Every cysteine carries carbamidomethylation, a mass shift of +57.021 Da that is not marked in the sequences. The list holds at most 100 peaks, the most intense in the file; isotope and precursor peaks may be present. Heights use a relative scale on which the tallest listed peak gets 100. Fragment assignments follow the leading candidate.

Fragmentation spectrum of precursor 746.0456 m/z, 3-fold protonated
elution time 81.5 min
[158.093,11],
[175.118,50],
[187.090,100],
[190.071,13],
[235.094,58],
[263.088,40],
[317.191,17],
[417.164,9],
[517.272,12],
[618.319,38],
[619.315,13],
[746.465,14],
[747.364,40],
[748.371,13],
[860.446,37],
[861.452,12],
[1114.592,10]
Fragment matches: y1 at 175.118, y3 at 317.191, y5 at 517.272, y6 at 618.319, y8 at 860.446, b2 at 263.088, y1-NH3 at 158.093, b4-H2O at 417.164, a2 at 235.094, y8 iso1 at 861.452
Likeliest peptide: MMTAVGRPQFSAVLETAEAAR (90%)
Formula: C95H158N28O30S2; Explained intensity: 58%; Bonds covered: 6 of 20; From protein: GMP reductase (guaB1, A0A2T7WXU0); Protein positions: 314-334; Residues whose order the peaks leave open: T3-V13, L14-E15, A17-E18

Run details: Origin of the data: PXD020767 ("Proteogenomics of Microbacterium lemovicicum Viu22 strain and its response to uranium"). In terms of species, the sample is from Microbacterium sp. LEw-1055. The sample: strain: Viu22. The digest was prepared with trypsin. The experiment used Q Exactive HF as its mass spectrometer.